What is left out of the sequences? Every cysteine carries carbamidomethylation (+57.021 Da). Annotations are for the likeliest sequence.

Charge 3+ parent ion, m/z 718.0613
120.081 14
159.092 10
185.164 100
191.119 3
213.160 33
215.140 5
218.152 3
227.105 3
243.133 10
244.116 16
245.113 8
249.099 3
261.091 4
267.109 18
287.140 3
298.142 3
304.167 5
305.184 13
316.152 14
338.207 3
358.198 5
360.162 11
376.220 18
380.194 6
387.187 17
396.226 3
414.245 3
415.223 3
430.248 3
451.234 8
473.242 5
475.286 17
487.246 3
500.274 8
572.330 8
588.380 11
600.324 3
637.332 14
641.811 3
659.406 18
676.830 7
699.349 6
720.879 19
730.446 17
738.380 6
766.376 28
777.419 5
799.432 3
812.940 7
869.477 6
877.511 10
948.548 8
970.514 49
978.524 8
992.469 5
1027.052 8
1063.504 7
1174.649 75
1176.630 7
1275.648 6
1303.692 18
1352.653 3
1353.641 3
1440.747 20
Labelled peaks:
218.152  y2 +AK
305.184  y3 +S
376.220  y4 +A
475.286  y5 +V
588.380  y6 +L
659.406  y7 +A
730.446  y8 +A
877.511  y9 +F
948.548  y10 +A
1174.649  y12 +PE
1303.692  y13 +E
1440.747  y14 +H
720.879  y14++
777.419  y15++ +I
812.940  y16++ +A
869.477  y17++ +I
970.514  y19++ +SD
1027.052  y20++ +L
213.160  b2 +VL
415.223  b4 +SD
978.524  b9
1275.648  b12 +PEA
430.248  y9-H2O++
738.380  b14-H2O++
185.164  a2
227.105  internal EP
249.099  internal HE-H2O
267.109  internal HE
298.142  internal PEA
316.152  internal LSD
380.194  internal IHE
387.187  internal SDIA
120.081  imm(F)
Proposed sequence: VLSDIAIHEPEAFAALVASAK
Match confidence: very high, 99%
Not ruled out: nothing close
Mods: none
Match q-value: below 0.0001
Protein match: Large ribosomal subunit protein bL20 (rplT, Q57AE2)
Position in protein: 94-114
Neutral mass: 2151.162 Da
Stretches of unproven order: S3-D4, P10-E11, A20-K21

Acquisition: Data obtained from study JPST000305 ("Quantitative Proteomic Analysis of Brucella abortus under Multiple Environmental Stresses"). The origin of the sample is Brucella abortus. Conditions of this sample: strain: 104-M; material: cells. Proteolysis: trypsin. The instrument was Q Exactive.